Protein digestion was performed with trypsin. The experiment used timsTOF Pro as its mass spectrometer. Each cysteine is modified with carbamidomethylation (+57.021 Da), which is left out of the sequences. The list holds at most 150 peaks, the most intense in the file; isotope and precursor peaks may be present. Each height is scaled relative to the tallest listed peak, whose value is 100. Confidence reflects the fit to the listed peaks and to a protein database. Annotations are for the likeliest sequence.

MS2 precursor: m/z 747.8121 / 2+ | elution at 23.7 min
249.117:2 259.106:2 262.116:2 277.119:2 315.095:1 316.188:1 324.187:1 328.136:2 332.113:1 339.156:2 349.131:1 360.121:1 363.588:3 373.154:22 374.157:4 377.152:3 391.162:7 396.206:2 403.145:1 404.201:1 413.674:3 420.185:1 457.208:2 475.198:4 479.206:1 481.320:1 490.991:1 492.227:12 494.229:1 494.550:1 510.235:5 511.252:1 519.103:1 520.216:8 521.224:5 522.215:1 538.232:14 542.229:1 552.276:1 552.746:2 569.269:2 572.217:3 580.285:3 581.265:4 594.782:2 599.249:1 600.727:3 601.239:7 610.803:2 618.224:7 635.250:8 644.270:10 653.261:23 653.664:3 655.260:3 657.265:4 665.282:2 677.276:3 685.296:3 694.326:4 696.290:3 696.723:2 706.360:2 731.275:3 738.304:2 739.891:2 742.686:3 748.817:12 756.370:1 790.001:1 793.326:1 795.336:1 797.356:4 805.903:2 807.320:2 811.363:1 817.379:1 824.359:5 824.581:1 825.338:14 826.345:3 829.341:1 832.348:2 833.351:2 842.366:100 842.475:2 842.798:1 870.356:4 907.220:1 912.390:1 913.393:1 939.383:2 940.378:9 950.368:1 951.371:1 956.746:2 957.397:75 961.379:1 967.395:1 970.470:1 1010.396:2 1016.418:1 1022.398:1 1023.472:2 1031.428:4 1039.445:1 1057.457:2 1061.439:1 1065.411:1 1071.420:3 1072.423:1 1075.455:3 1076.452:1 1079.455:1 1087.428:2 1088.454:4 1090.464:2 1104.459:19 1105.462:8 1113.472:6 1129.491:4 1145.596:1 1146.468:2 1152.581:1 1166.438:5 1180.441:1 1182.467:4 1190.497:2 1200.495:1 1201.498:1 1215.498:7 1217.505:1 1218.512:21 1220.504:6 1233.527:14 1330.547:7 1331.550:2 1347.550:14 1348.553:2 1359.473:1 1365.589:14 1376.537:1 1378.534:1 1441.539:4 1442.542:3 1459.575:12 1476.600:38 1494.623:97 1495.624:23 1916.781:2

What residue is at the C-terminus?
Glutamate [E].

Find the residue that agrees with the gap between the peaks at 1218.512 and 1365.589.
The peaks are 147.077 apart, matching phenylalanine (F) with residue mass 147.068.

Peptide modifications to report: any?
Nope.

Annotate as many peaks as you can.
y(3) +SNE = 349.131, y(6) +SHA = 644.270, y(7)++ +T = 373.154, y(8) +P = 842.366, y(9) +D = 957.397, y(9)++ = 479.206, y(10) +F = 1104.459, y(10)++ = 552.746, y(11) +N = 1218.512, y(12) +F = 1365.589, b(2) +EF = 277.119, b(3) +N = 391.162, b(4) +F = 538.232, b(5) +D = 653.261, b(9) = 1075.455, b(11) +AS = 1233.527, b(12) +N = 1347.550, y(3)-NH3 = 332.113, y(4)-NH3 = 403.145, y(8)-H2O = 824.359, y(8)-NH3 = 825.338, y(9)-H2O = 939.383, y(9)-NH3 = 940.378, y(10)-NH3 = 1087.428, y(11)-H2O = 1200.495, y(11)-NH3++ = 601.239, b(2)-H2O = 259.106, b(4)-H2O = 520.216, b(5)-H2O = 635.250, b(9)-H2O = 1057.457, b(11)-H2O = 1215.498, b(12)-NH3 = 1330.547, b(12)-H2O++ = 665.282, a(4) = 510.235, parent = 1494.623, b(4)-H2O iso1 = 521.224, y(8)-NH3 iso1 = 826.345, b(9) iso1 = 1076.452, y(10) iso1 = 1105.462, y(11)-H2O iso1 = 1201.498, b(12)-NH3 iso1 = 1331.550, b(12) iso1 = 1348.553, parent iso1 = 1495.624

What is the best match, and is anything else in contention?
- EFNFDPTSHASNE: confident, 99%

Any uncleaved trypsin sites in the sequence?
There are none.

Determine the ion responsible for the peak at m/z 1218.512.
Ion: y(11). m/z: 1218.512. Corresponds to the last 11 residues (NFDPTSHASNE), charge 1+.

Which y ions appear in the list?
y3, y6, y7, y8, y9, y10, y11 and y12.

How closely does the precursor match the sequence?
Calc. m/z 747.8102, error +2.5 ppm.